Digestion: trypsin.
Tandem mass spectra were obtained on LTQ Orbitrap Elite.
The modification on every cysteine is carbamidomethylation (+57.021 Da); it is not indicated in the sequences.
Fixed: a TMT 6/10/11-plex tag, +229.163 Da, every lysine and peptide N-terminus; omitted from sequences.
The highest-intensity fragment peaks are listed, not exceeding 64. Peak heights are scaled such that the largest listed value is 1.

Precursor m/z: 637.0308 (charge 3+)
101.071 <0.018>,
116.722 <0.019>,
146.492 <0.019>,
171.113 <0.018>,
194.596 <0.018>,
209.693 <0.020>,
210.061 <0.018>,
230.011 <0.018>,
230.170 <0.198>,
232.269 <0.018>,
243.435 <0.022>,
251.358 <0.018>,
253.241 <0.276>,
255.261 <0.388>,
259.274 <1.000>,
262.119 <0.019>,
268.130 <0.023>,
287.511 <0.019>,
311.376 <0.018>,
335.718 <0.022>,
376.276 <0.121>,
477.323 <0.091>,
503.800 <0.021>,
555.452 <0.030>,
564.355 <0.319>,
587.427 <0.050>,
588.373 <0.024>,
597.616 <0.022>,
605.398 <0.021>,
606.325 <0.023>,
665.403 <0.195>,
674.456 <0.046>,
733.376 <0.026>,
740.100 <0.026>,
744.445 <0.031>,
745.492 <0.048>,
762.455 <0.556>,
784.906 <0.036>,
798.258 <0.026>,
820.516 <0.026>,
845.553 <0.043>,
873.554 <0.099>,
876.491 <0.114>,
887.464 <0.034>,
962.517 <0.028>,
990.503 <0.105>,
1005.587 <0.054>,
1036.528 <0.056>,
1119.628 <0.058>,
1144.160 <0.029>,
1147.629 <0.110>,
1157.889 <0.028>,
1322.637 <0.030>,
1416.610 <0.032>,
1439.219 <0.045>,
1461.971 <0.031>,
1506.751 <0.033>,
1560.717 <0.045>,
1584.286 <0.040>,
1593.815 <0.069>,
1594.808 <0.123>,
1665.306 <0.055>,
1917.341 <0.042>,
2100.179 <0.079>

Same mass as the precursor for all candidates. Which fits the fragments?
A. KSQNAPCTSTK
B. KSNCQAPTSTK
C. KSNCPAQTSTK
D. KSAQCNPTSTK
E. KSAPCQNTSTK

It is D, KSAQCNPTSTK. Matched b and y ions: 7 for A, 9 for B, 7 for C, 12 for D and 8 for E.

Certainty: confident, 99%
Interpreted peaks:
imm. Q 101.071
tag ion 230.170
y1 376.276
y2 477.323
y3 564.355
b1 587.427
y4 665.403
b2 674.456
y5-H2O 744.445
b3 745.492
y5 762.455
b4 873.554
y6 876.491
y7 1036.528
a6 1119.628
b6 1147.629